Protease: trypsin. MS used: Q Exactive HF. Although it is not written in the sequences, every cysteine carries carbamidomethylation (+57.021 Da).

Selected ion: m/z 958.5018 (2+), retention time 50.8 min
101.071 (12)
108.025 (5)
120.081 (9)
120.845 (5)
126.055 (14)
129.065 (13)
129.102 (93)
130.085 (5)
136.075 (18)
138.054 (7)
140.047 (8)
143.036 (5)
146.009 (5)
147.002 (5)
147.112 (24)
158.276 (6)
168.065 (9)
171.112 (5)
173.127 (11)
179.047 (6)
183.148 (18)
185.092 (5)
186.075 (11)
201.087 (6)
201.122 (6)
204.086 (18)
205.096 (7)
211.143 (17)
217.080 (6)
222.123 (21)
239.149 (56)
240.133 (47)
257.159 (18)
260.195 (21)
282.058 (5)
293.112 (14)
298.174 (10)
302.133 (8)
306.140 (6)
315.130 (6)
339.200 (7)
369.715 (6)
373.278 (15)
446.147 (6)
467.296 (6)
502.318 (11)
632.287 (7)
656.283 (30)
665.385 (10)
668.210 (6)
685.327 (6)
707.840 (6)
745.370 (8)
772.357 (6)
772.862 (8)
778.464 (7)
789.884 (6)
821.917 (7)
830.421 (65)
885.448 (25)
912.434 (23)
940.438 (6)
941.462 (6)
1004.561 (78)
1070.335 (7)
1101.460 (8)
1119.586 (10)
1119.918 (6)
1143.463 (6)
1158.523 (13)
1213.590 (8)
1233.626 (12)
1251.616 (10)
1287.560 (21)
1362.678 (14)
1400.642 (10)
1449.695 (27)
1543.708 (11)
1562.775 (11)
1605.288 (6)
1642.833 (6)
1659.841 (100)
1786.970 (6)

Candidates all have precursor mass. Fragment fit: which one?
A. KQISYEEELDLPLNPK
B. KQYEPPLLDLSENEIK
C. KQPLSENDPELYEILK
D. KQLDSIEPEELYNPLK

(C)

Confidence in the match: 0.99
Annotated peaks: 147.112 [y1], 260.195 [y2], 373.278 [y3], 502.318 [y4], 665.385 [y5], 778.464 [y6], 1004.561 [y8], 1119.586 [y9], 1233.626 [y10], 1362.678 [y11], 1449.695 [y12], 1562.775 [y13], 1659.841 [y14], 830.421 [y14^2], 257.159 [b2], 467.296 [b4], 912.434 [b8], 1251.616 [b11], 707.840 [b12^2], 1543.708 [b13], 772.357 [b13^2], 885.448 [b15^2], 129.102 [y1-H2O], 130.085 [y1-NH3], 1642.833 [y14-NH3], 821.917 [y14-NH3^2], 239.149 [b2-H2O], 240.133 [b2-NH3], 173.127 [internal LS-CO], 183.148 [internal PL-CO], 201.122 [internal LS], 211.143 [internal PL], 217.080 [internal SE], 293.112 [internal YE], 298.174 [internal PLS], 339.200 [internal QPL], 446.147 [internal SEND], 632.287 [internal PELYE], 656.283 [internal PLSEND], 745.370 [internal PELYEI], 101.071 [immonium Q], 136.075 [immonium Y], 772.862 [b13^2 isotope]